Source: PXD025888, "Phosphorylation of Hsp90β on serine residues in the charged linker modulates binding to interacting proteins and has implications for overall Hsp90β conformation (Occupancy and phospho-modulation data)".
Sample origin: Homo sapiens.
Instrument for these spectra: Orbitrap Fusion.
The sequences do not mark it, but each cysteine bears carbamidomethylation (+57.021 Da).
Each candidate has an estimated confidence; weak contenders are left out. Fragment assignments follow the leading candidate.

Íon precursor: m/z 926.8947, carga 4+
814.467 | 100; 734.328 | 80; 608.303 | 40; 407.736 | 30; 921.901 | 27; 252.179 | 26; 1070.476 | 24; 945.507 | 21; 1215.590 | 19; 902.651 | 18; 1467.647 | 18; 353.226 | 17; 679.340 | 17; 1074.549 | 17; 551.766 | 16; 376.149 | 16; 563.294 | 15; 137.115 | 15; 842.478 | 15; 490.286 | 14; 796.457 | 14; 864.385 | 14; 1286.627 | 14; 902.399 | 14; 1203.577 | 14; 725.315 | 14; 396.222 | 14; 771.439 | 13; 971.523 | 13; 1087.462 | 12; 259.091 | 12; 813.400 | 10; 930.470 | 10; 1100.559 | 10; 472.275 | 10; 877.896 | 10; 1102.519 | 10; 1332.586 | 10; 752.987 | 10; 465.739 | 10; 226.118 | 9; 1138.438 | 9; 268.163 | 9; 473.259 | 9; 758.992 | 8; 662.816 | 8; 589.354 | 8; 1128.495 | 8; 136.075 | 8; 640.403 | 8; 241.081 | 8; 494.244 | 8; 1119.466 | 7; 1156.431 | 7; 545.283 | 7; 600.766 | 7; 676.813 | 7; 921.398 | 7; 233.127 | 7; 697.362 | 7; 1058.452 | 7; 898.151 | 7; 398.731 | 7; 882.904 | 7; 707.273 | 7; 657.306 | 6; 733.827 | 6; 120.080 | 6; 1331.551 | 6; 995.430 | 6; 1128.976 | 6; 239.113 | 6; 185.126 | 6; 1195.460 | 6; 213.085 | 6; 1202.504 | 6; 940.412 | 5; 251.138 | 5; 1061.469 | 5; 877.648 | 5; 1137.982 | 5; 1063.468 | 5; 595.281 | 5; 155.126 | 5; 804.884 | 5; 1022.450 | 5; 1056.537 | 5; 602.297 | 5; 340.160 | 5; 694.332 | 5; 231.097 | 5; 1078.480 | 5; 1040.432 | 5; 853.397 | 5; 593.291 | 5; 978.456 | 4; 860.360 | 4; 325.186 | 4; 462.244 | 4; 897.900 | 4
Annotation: imm. F = 120.080, imm. Y = 136.075, y1-H2O = 137.115, y1 = 155.126, int. PD = 213.085, int. QP = 226.118, int. TE = 231.097, int. HT = 239.113, int. EE-H2O = 241.081, b2-NH3 = 251.138, y2 = 252.179, int. EE = 259.091, b2 = 268.163, int. PQV = 325.186, y3 = 353.226, int. YDP = 376.149, b3 = 396.222, y7-H2O++ = 398.731, y7++ = 407.736, int. PQVH = 462.244, b8++ = 465.739, y4-H2O = 472.275, y8++ = 473.259, y4 = 490.286, b9++ = 494.244, b10++ = 551.766, int. PQVHT = 563.294, y5 = 589.354, y10-H2O++ = 593.291, b11++ = 595.281, y10++ = 602.297, b5 = 608.303, b12++ = 676.813, b6 = 679.340, b13-H2O++ = 725.315, b13++ = 734.328, y7-H2O = 796.457, y7 = 814.467, b15++ = 864.385, y15-H3PO4++ = 882.904, parent-H3PO4++++ = 902.399, parent-H3PO4++++ iso1 = 902.651, b16++ = 921.901, b8 = 930.470, y16-H3PO4++ = 940.412, y8 = 945.507, b17++ = 995.430, y9-H2O = 1056.537, y18-H3PO4++ = 1070.476, y9 = 1074.549, b19-H3PO4++ = 1087.462, b10 = 1102.519, y18++ = 1119.466, b20-H3PO4++ = 1137.982, b21-H3PO4++ = 1202.504, y10 = 1203.577, b23-H3PO4++ = 1331.551, b13 = 1467.647
Proposed peptides:
1) TR[+10.0083]QPDAK[+8.0142]DGDSYDPYDFS[+79.9663]DTEEEMPQVHTPK[+8.0142] | probable
2) TR[+10.0083]QPDAK[+8.0142]DGDSYDPYDFSDT[+79.9663]EEEMPQVHTPK[+8.0142] | unlikely
Localization is not certain.
Elemental formula: C135[13C]18H225N32[15N]8O62PS
Calculated mass: 3703.5508 Da
Error: -0.3 ppm
Share of listed intensity explained: 72%
Bond coverage: 22 of 30
Taxon: Homo sapiens
Residues whose order the peaks leave open: T1-R2, P4-D5, K7-D8, P14-Y15, S18-E21, P25-Q26